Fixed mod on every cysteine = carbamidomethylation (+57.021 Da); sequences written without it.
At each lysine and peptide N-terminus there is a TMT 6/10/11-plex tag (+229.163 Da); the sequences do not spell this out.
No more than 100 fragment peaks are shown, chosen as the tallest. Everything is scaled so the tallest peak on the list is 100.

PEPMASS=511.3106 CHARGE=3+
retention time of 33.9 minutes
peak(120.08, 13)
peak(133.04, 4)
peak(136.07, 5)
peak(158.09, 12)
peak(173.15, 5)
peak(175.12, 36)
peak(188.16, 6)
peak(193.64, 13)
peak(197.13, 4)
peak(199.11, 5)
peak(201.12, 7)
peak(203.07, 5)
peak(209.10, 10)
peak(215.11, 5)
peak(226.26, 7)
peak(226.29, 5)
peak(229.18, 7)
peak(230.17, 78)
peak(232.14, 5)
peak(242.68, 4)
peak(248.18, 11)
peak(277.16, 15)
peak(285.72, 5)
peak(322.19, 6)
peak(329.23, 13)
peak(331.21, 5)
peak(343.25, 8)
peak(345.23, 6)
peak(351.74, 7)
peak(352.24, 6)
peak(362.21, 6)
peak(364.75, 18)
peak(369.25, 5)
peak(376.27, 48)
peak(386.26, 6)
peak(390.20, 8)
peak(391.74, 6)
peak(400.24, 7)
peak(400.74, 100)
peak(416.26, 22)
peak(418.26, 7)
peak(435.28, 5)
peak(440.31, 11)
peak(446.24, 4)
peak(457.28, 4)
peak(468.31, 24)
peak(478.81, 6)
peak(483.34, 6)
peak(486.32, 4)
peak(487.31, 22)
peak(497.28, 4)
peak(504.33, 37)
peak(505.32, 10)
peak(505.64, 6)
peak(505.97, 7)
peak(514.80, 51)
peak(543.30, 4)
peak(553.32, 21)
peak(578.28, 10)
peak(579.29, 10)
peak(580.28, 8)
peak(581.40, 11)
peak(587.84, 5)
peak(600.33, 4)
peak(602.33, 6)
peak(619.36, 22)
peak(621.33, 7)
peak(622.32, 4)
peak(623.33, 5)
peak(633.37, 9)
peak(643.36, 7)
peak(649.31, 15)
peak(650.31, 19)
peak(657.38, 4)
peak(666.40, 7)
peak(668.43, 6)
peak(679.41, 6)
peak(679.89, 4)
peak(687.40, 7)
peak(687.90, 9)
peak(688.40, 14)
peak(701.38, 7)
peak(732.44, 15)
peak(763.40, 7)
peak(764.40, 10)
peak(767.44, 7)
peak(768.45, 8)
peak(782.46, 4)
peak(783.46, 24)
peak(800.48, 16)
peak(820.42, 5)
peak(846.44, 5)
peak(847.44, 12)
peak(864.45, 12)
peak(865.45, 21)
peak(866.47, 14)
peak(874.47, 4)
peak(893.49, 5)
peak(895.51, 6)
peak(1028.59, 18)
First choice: RVLSDLDQK, near certain, 99%
Mods: only the fixed ones | Formula: C61[13C]8H120N16[15N]2O20 | Error: -2.3 ppm | Bonds covered: 5 of 8 | From protein: Tyrosine-protein phosphatase non-receptor type 23 (PTPN23, Q9H3S7) | Residues the ladder does not order: V2-D5
Fragment annotation: 193.64 b1^2, 230.17 intact tag, 376.27 y1, 391.74 b5-18^2, 400.74 b5^2, 457.28 b6^2, 468.31 b2-17, 486.32 y2-18, 504.33 y2, 505.64 p-17^3, 514.80 b7^2, 581.40 b3-17, 602.33 y3-17, 619.36 y3, 668.43 b4-17, 732.44 y4, 782.46 b5-18, 783.46 b5-17, 800.48 b5, 1028.59 b7

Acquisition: Organism(s): Homo sapiens. Conditions of this sample: strain: SaOS-2; material: osteosarcoma cells; tmt mix: MST4 overexpression and empty vector control, three replicates each. The digesting enzyme was trypsin. Instrument used: Orbitrap Fusion. Fragmentation used: HCD.